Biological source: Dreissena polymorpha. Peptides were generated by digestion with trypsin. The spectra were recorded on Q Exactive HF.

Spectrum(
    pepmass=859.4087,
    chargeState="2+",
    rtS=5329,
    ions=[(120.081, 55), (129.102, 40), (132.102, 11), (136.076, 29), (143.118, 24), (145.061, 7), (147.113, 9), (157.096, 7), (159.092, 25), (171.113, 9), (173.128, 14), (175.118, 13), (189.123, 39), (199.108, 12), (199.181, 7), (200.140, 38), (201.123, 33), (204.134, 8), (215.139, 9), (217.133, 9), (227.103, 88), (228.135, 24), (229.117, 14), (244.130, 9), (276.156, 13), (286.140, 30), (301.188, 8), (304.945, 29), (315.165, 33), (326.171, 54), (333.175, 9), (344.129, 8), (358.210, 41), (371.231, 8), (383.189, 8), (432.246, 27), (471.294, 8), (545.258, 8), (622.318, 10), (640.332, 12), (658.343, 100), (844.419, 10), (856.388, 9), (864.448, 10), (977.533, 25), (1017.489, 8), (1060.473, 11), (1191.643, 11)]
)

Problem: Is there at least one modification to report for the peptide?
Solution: None.

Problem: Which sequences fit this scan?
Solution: NLTEDGPFWPEVGSGI
Estimated probability: 0.99

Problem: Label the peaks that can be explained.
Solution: y1+ (132.102); y2+ (189.123); y3+ (276.156); y4+ (333.175); y5+ (432.246); y7+ (658.343); y8+ (844.419); b2+ (228.135); b9+ (1060.473); y2-H2O+ (171.113); y4-H2O+ (315.165); y7-H2O+ (640.332); b8-H2O+ (856.388); a2+ (200.140); a3+ (301.188); int(VG-CO) (129.102); int(GS) (145.061); int(VG) (157.096); int(PE-CO) (199.108); int(EV-CO) (201.123); int(LT) (215.139); int(PE) (227.103); int(EV) (229.117); int(VGS) (244.130); int(EVG) (286.140); int(PEV) (326.171); imm(F) (120.081); imm(W) (159.092)